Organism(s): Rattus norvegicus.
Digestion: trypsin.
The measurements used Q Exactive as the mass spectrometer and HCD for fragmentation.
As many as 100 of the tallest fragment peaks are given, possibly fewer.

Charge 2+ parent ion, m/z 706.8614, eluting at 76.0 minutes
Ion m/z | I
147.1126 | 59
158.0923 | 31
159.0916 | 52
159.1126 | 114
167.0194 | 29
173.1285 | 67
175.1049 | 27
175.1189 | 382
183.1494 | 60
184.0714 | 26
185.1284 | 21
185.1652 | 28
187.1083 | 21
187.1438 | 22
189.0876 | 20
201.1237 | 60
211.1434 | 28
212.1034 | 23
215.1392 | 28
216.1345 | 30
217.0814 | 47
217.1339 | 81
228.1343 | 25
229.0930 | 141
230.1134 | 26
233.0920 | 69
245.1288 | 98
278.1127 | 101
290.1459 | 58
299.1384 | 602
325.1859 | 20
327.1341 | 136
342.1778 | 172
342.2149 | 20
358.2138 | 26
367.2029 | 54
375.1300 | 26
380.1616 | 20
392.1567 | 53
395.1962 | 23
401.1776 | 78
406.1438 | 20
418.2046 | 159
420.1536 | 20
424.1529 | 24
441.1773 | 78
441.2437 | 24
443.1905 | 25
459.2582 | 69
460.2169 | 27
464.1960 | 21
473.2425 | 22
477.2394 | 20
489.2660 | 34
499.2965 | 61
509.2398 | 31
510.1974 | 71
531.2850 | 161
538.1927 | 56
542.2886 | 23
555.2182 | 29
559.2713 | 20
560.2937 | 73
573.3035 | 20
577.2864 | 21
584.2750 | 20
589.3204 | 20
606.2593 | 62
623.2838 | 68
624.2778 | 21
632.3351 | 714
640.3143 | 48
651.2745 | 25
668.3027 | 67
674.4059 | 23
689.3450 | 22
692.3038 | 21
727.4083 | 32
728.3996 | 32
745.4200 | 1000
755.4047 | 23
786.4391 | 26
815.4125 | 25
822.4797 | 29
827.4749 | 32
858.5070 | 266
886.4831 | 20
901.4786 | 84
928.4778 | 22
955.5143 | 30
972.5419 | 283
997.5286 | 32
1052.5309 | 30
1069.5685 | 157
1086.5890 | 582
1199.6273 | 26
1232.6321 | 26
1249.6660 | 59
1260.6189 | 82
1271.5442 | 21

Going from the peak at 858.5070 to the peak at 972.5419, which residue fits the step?
Gap of 114.0349 observed, consistent with residue mass 114.0429 for asparagine (N).

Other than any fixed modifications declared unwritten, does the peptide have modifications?
No.

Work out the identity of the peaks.
ion	m/z
y1-NH3+	158.0923
y1+	175.1189
int. LT-CO	187.1438
int. LT	215.1392
int. NL	228.1343
int. NN	229.0930
int. YN	278.1127
y2+	290.1459
a2+	299.1384
b2+	327.1341
int. NNL	342.1778
int. YNN	392.1567
y3-NH3+	401.1776
y3+	418.2046
b3-NH3+	424.1529
b3+	441.1773
y4+	531.2850
b4-NH3+	538.1927
b4+	555.2182
y5+	632.3351
b5-NH3+	651.2745
b5+	668.3027
y6-H2O+	727.4083
y6-NH3+	728.3996
y6+	745.4200
y7+	858.5070
y8-NH3+	955.5143
y8+	972.5419
y9-NH3+	1069.5685
y9+	1086.5890
y10-NH3+	1232.6321

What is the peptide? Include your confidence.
{"YYNNLLTIQDR": "firm, 99%"}

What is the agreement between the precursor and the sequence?
The m/z calculates to 706.8621, so the error is -0.9 ppm.

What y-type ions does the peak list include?
y1, y2, y3, y4, y5, y6, y7, y8 and y9.